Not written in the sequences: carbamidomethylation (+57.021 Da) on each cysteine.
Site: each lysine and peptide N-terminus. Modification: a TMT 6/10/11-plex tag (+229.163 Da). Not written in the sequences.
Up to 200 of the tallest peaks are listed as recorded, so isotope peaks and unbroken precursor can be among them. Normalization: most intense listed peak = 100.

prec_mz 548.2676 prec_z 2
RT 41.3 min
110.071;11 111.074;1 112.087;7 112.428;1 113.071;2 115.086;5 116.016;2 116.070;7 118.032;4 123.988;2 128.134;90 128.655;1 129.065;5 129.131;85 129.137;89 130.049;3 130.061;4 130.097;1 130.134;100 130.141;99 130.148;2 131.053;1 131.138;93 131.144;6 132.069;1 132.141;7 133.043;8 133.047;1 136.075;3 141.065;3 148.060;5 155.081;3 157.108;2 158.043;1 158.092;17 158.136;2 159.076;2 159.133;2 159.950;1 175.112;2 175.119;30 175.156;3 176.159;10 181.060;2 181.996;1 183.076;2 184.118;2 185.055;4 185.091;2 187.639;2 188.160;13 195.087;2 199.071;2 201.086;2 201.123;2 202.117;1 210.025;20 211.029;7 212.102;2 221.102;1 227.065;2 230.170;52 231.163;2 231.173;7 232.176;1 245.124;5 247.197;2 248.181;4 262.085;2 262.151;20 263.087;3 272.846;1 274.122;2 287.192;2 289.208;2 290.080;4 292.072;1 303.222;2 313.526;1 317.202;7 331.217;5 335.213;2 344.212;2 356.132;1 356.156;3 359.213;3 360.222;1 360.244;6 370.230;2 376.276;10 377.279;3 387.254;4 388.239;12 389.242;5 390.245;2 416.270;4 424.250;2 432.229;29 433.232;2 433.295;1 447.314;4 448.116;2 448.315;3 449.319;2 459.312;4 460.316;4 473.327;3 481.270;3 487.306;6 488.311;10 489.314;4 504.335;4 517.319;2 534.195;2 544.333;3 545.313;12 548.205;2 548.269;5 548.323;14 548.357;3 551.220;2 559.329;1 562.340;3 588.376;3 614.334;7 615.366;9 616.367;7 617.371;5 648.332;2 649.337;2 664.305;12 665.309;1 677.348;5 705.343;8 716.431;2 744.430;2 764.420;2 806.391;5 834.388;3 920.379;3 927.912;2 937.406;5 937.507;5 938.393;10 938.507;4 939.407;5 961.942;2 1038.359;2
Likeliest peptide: SDLCESR 99%
Modifications: only the fixed ones
Theoretical neutral mass: 1094.5229 Da
Bonds covered: 6 of 6
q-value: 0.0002
Protein match: Pericentrin (PCNT, O95613)
Taxon: Homo sapiens
Neutral mass: 1094.521 Da
Order not shown by the fragments: none
Ions assigned: y1 = 175.12; y2 = 262.15; y4 = 551.22; y5 = 664.31; b1 = 317.20; b2 = 432.23; b3 = 545.31; b4 = 705.34; b5 = 834.39; y1-H2O = 157.11; y1-NH3 = 158.09; y2-NH3 = 245.12; y4-NH3 = 534.20; a1 = 289.21; a3 = 517.32; a4 = 677.35; a5 = 806.39; prec²⁺ = 548.27; imm. R-NH3 = 112.09; imm. C(cam) = 133.04; intact tag = 230.17; reporter ion = 128.13; reporter ion = 129.13; reporter ion = 129.14; reporter ion = 130.13; reporter ion = 130.14; reporter ion = 130.15; reporter ion = 131.14; reporter ion = 131.14; reporter ion 13C = 132.14; intact tag 13C = 231.17; intact tag 13C2 = 232.18; b2 13C = 433.23; y5 13C = 665.31

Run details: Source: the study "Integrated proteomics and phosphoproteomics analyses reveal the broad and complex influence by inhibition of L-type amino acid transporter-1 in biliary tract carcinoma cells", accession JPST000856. Sample organism: Homo sapiens. Sample conditions: strain: KKU-213; material: biliary tract cancer cells; extract: whole proteome. The proteins were cleaved with trypsin. Instrument of acquisition: Q Exactive.